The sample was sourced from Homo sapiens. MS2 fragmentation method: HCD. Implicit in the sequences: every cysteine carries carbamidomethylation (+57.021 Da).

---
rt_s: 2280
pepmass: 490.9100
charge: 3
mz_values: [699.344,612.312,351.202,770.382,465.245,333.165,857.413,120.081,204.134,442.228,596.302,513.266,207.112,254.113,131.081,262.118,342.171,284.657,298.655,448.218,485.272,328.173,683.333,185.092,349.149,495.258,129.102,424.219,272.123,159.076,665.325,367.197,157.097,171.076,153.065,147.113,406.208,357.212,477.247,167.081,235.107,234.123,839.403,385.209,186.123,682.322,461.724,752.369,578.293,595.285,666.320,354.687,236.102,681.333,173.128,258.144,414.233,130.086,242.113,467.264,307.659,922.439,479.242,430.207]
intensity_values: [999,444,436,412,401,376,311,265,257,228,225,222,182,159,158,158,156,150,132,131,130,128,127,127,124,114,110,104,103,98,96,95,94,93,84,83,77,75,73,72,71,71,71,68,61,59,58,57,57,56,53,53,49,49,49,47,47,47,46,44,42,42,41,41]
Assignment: PSSLGATSASFNFGK
How sure: near certain
Competing matches: none in contention
Elemental formula: C65H99N17O22
Calculated monoisotopic mass: 1469.7151 Da
Precursor error: -4.7 ppm
Explained intensity: 79%
Bonds covered: 13 of 14
Protein: Nuclear pore complex protein Nup50 (NUP50, Q9UKX7)
Protein's organism: Homo sapiens
Precursor neutral mass: 1469.708 Da
Residues whose order the peaks leave open: P1-S2
Fragment assignments: 699.344 is y6, 612.312 is y5, 351.202 is y3, 770.382 is y7, 465.245 is y4, 857.413 is y8, 120.081 is Imm-F, 204.134 is y2, 442.228 is b5, 596.302 is b7-H2O, 513.266 is b6, 207.112 is internal SF-CO, 254.113 is b3-H2O, 131.081 is internal SA-CO, 262.118 is internal FN, 448.218 is y4-NH3, 485.272 is a6, 683.333 is b8-H2O, 185.092 is b2, 349.149 is internal SFN, 495.258 is b6-H2O, 129.102 is y1-H2O, 424.219 is b5-H2O, 272.123 is b3, 159.076 is internal SA, 367.197 is b4-H2O, 157.097 is a2, 147.113 is y1, 357.212 is a4, 167.081 is b2-H2O, 235.107 is internal SF, 234.123 is internal FN-CO, 839.403 is y8-H2O, 385.209 is b4, 186.123 is y2-H2O, 682.322 is y6-NH3, 752.369 is y7-H2O, 595.285 is y5-NH3, 681.333 is y6-H2O, 258.144 is internal SLG, 414.233 is a5, 130.086 is y1-NH3